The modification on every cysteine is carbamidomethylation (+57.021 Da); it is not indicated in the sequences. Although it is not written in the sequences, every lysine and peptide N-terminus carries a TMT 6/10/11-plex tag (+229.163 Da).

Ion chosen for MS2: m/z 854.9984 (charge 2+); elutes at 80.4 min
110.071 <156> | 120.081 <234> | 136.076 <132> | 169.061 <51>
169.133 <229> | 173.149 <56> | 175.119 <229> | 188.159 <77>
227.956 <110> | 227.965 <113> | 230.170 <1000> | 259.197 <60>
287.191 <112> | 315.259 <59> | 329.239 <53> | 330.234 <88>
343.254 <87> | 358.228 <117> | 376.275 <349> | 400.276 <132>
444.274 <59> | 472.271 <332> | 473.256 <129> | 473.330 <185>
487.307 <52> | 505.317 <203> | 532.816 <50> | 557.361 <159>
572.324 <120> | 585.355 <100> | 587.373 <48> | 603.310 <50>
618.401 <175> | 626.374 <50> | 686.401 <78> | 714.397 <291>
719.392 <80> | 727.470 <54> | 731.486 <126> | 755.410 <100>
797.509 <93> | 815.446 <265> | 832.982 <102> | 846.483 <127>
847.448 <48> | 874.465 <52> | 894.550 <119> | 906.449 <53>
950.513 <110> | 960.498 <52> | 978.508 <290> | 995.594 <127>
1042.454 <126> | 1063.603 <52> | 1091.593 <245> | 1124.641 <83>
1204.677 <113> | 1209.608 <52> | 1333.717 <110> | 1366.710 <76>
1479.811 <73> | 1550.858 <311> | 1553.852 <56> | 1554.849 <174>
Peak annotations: 230.170 is cleaved tag, 376.275 is y1, 472.271 is b3, 714.397 is b5, 978.508 is b7, 815.446 is b6, 1091.593 is b8, 505.317 is y2, 618.401 is y3, 557.361 is a4, 136.076 is immonium Y, 846.483 is precursor-NH3(2+), 995.594 is y6, 731.486 is y4, 894.550 is y5, 358.228 is b2, 1204.677 is b9, 287.191 is b1, 1333.717 is b10, 950.513 is a7, 585.355 is b4, 330.234 is a2, 1124.641 is y7, 686.401 is a5, 259.197 is a1, 444.274 is a3, 960.498 is b7-H2O, 487.307 is y2-H2O, 1063.603 is a8
Putative peptide: GANIETYLLEK, high, 99%
Elemental formula: C72[13C]8H131N15[15N]2O23; Explained intensity: 58%; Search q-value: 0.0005; Neutral mass: 1707.982 Da; Termini: one end was not made by the enzyme; Order not shown by the fragments: none

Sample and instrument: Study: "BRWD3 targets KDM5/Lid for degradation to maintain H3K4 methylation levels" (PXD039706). The sample analysed here came from Drosophila melanogaster. Conditions of this sample: material: embryos; time: 18-24 h after egg laying; extract: anti-HA immunoprecipitation; mixed conditions: BRWD3-HA IP and Oregon-R control IP, 3 replicates each. The enzyme used for digestion was trypsin. Fragmentation was carried out by HCD, with Orbitrap Fusion as the instrument.